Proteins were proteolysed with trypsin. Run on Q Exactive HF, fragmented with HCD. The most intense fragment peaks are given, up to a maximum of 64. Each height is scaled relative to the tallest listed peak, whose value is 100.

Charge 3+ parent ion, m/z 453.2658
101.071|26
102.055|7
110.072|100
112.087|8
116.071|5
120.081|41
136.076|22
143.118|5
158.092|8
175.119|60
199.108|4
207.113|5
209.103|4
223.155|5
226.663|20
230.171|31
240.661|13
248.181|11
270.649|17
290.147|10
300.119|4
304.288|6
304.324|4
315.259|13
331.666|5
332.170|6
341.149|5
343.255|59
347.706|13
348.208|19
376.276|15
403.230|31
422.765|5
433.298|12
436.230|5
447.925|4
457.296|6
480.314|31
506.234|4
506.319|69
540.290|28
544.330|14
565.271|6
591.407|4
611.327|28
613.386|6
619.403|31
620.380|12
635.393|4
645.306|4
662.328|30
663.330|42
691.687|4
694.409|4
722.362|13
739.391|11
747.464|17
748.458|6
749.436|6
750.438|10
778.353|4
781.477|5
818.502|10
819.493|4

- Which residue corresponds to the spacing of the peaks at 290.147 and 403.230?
  The interval measures 113.083 and matches leucine or isoleucine (L/I), residue mass 113.084.

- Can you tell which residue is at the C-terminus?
  Arginine [R].

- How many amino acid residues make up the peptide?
  Its length is 9 residues.

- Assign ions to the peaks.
  immonium H (110.07), b2+ (506.32), y1+ (175.12), b1+ (343.26), intact tag (230.17), y3+ (403.23), b3+ (619.40), y4+ (540.29), y5+ (611.33), immonium Q (101.07), immonium Y (136.08), b4+ (747.46), y4++ (270.65), y6-NH3+ (722.36), a1+ (315.26), y6+ (739.39), y2+ (290.15), b5+ (818.50), y1-NH3+ (158.09), immonium R-NH3 (112.09), internal AH (209.10), a3+ (591.41)

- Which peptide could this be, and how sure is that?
  (tmt)-IYIQAHIDR [confident]
Further peaks fit a co-eluting peptide: (tmt)-LHVDPENFR, charge 3, m/z 452.58; its peaks: y3+ (436.23), b2+ (480.31), y4+ (565.27), y5+ (662.33), b4+ (694.41)